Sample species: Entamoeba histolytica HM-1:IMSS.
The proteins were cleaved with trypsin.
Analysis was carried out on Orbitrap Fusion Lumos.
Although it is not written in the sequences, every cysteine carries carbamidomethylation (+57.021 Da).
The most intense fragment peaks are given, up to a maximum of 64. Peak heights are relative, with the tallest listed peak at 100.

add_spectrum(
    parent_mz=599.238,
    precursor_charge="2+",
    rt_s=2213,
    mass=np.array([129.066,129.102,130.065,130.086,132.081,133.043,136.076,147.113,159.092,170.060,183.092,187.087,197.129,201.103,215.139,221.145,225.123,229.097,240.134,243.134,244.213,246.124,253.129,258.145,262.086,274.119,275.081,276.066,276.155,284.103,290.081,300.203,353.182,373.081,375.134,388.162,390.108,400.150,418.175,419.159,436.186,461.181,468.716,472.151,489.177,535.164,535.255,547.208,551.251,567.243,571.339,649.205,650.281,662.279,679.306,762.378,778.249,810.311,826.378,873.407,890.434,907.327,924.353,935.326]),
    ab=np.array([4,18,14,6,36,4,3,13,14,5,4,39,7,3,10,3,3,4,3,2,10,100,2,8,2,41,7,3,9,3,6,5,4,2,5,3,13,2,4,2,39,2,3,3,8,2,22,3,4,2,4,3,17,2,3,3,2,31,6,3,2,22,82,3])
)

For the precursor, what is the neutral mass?
1196.461 Da, which is the difference m/z − 1.00728 multiplied by 2.

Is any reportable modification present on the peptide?
No, there is none to report.

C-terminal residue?
Lysine (K).

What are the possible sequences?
{"SWNCDVCEK": "99%"}

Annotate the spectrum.
147.11 (y1) | 276.16 (y2) | 436.19 (y3) | 535.26 (y4) | 650.28 (y5) | 810.31 (y6) | 924.35 (y7) | 274.12 (b2) | 388.16 (b3) | 129.10 (y1-H2O) | 130.09 (y1-NH3) | 258.15 (y2-H2O) | 418.18 (y3-H2O) | 419.16 (y3-NH3) | 907.33 (y7-NH3) | 547.21 (y8-NH3++) | 246.12 (a2) | 262.09 (int CE-CO) | 275.08 (int NC) | 276.07 (int CD) | 290.08 (int CE) | 375.13 (int CDV) | 390.11 (int NCD) | 489.18 (int NCDV) | 535.16 (int CDVC) | 133.04 (imm(C(cam))) | 159.09 (imm(W))

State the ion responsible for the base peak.
The m/z 246.124 peak is a2, meaning the first 2 residues (SW), charge 1+, minus CO.